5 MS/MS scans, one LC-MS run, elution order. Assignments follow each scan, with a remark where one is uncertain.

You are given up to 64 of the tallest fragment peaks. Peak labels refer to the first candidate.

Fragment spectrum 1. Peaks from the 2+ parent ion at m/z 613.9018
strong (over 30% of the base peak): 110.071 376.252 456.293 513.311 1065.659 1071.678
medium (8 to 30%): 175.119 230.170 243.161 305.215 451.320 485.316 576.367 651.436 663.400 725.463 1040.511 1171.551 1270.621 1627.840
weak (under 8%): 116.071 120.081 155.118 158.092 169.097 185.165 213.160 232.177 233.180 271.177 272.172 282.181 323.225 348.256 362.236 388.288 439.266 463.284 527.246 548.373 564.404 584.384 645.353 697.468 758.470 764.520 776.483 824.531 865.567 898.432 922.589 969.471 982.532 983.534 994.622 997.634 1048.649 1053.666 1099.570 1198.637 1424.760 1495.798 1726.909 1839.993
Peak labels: no assignments
Possible identities: unidentified
A peptide near this m/z would explain some peaks: [TMTpro]-AHVIVMAATNRPNSIDPALR, charge 4, m/z 613.35; its peaks: 175.119 is y1; 456.293 is y4; 513.311 is b2; 725.463 is b4; 824.531 is b5; 982.532 is y9; 1424.760 is y13; 1495.798 is y14

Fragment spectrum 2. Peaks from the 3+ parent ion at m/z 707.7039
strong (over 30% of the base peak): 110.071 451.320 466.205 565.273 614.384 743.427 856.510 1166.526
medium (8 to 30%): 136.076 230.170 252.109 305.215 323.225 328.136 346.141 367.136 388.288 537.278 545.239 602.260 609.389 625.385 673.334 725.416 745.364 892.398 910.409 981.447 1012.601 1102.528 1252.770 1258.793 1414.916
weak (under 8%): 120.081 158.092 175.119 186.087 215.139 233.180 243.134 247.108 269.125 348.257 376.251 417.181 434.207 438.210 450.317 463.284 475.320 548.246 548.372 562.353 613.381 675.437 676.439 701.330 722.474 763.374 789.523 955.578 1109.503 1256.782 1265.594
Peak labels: no assignments
Possible identities: unidentified

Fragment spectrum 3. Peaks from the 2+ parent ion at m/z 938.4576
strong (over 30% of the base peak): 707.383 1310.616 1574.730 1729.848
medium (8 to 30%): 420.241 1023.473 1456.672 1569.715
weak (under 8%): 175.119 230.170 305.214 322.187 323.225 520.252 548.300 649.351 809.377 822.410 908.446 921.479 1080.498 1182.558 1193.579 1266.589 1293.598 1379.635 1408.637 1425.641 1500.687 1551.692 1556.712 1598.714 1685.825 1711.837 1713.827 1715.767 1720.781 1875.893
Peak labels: no assignments
Possible identities: not identified

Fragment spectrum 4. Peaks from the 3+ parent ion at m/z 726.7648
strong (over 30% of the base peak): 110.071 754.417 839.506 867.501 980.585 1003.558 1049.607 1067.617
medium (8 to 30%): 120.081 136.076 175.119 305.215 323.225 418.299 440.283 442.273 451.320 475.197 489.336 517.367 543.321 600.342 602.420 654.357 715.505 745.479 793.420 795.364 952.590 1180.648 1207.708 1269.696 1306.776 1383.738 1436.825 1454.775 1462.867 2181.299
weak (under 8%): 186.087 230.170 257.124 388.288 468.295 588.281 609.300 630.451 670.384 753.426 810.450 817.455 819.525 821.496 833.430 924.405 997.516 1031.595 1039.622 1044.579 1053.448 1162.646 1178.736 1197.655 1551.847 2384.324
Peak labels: no assignments
Possible identities: unidentified

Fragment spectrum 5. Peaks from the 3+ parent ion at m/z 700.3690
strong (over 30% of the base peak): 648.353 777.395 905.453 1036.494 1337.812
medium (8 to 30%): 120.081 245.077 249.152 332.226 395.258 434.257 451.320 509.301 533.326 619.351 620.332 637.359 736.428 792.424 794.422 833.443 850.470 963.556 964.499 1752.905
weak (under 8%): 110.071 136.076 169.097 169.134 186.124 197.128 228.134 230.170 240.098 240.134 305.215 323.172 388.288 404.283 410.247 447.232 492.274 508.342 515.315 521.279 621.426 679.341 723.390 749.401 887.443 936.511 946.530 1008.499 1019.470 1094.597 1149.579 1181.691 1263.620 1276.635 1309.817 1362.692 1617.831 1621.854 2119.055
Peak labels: no assignments
Possible identities: none found

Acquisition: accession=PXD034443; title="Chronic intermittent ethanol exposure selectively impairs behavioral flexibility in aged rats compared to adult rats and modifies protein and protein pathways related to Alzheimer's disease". The analysed material came from Rattus norvegicus. Sample details: material: hippocampus; time: young adult (8 weeks old at start); tmt mix: ethanol gavage and water gavage rats; fraction: 15. Digestion protease: trypsin. Data acquired on Q Exactive HF.